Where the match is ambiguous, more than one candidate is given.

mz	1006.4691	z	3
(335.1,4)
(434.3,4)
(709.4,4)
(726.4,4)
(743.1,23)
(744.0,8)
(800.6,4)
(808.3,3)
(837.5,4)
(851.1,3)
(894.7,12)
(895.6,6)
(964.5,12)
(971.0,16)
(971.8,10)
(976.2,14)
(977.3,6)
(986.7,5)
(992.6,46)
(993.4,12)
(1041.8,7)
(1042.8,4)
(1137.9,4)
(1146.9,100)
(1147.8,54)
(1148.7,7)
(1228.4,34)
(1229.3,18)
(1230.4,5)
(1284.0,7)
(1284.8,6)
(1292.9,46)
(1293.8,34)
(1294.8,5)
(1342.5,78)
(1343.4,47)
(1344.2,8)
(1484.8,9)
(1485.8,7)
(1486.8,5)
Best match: (+43.01)-YKVEYPIMYSTDPENGHIFNC(+57.02)IQR
Match probability: 0.30
Not ruled out: YK(+43.01)VEYPIMYSTDPENGHIFNC(+57.02)IQR (0.10)
These differ only in where the modification sits.
Observed mass: 3016.385 Da
Fragment assignments (first sequence):
335.1: b2
434.3: b3
709.4: b5-NH3
726.4: b5
743.1: y12^2
800.6: y13^2
837.5: y6
851.1: y14^2
894.7: y15^2
976.2: y16^2
1041.8: y17^2
1146.9: y19^2
1228.4: y20^2
1292.9: y21^2
1342.5: y22^2
1484.8: y12
1485.8: y12+i

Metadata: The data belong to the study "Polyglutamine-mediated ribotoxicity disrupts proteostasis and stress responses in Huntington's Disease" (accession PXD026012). Species in the dataset: Homo sapiens and Mus musculus. Conditions of this sample: method: CID, ion trap MS/MS peak list (MaxQuant). Protease: trypsin. The fragment scans are low resolution (about ±0.5 m/z).